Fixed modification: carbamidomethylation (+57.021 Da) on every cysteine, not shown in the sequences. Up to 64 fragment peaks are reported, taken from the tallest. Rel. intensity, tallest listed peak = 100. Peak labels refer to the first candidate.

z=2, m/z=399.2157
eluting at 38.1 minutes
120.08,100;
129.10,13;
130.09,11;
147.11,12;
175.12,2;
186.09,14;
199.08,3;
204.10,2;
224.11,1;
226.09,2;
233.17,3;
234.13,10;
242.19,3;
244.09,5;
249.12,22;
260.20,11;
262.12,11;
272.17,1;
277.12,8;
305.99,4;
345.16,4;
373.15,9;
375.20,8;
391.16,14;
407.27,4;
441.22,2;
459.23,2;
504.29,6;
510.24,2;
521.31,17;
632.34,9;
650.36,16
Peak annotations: 120.08 [immonium F]; 129.10 [y1-H2O]; 130.09 [y1-NH3]; 147.11 [y1]; 226.09 [internal EN-H2O]; 234.13 [internal NF-CO]; 242.19 [y2-H2O]; 244.09 [internal EN]; 249.12 [a2]; 260.20 [y2]; 262.12 [internal NF]; 277.12 [b2]; 373.15 [b3-H2O]; 375.20 [internal NFI]; 391.16 [b3]; 407.27 [y3]; 504.29 [y4-NH3]; 521.31 [y4]; 632.34 [y5-H2O]; 650.36 [y5]
Call: FENFIK (confidence 95%) / FENFLK (confidence 5%)
Mass alone cannot separate the I and L versions.
Modified residues: none; Calculated monoisotopic mass: 796.4119 Da; Error: +6.1 ppm; Backbone bonds with an ion: 5 of 5; Observed mass: 796.417 Da

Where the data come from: Organism of origin: Homo sapiens. The proteins had been digested by trypsin. Fragmentation was carried out by HCD.